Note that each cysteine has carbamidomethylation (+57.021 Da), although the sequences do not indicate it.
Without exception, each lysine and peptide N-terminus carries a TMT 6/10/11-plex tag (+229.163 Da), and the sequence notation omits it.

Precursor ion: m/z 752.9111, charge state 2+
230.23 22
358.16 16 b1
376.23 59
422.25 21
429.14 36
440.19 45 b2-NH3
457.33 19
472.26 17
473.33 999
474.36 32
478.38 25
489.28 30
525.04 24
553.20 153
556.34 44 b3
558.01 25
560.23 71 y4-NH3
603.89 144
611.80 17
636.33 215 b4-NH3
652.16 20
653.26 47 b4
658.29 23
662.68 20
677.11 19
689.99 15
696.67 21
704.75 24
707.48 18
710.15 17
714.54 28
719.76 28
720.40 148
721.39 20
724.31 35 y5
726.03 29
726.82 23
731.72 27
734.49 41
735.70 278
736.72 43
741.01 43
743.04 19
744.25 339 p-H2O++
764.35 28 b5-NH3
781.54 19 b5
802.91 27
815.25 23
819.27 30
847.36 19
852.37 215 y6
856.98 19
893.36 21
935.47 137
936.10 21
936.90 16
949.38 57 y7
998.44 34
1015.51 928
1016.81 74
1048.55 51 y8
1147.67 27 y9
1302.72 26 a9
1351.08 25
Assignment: QVVPQFECLR, 98%
PTMs: only the fixed ones; Error: +0.4 ppm; Matched intensity: 24%; Cleavages seen: 5 of 9; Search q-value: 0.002; From protein: C2H2-type domain-containing protein (PAPYR_4384, A0ABQ8UMF1); Residues: 16-25; Taxon: Paratrimastix pyriformis; Residues whose order the peaks leave open: F6-R10

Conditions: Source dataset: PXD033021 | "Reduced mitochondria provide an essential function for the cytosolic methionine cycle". The biological material was derived from Paratrimastix pyriformis. Conditions of this sample: material: cells; tmt channels: differential centrifugation subcellular fractions (LOPIT). Protease: trypsin. Run on Orbitrap Fusion, fragmented with CID. Expect fragment mass errors of up to 0.5 m/z.